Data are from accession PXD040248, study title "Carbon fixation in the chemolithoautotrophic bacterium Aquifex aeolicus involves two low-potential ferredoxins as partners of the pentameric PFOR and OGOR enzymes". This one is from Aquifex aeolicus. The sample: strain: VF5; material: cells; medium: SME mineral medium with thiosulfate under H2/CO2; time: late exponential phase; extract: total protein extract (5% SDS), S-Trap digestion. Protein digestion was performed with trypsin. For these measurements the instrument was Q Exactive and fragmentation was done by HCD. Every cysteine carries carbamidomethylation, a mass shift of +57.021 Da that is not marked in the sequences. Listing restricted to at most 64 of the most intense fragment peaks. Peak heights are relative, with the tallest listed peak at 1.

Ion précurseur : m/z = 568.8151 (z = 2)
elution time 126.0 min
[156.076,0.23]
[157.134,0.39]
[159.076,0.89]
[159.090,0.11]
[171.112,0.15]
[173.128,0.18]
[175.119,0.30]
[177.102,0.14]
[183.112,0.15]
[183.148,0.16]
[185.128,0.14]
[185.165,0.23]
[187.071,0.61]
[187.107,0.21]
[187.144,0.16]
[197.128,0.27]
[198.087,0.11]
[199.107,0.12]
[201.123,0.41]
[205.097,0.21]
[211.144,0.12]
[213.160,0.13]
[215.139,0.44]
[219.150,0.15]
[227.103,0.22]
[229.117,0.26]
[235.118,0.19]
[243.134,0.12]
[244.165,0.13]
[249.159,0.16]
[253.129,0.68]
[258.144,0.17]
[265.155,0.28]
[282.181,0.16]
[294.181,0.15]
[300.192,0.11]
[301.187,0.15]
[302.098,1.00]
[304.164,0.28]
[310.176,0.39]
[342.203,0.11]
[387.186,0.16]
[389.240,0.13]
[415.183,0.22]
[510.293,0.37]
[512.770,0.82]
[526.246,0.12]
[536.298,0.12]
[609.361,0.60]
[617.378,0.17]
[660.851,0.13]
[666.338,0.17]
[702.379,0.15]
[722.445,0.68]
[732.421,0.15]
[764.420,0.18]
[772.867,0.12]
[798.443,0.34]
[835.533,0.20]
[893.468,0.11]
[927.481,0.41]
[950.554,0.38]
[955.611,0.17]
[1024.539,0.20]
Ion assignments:
159.076: a2
187.071: b2
282.181: internal-IVS-18
300.192: internal-IVS
302.098: b3
310.176: y2
342.203: internal-DLI
387.186: a4
415.183: b4
510.293: y4
609.361: y5
722.445: y6
835.533: y7
950.554: y8
Best hit: DADLIVSLYK, 99%
Chemical formula: C52H85N11O17 | Precursor mass error: +2.8 ppm | Share of listed intensity explained: 35% | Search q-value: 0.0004 | Source protein: Tetratricopeptide repeat protein (aq_1185, O67245)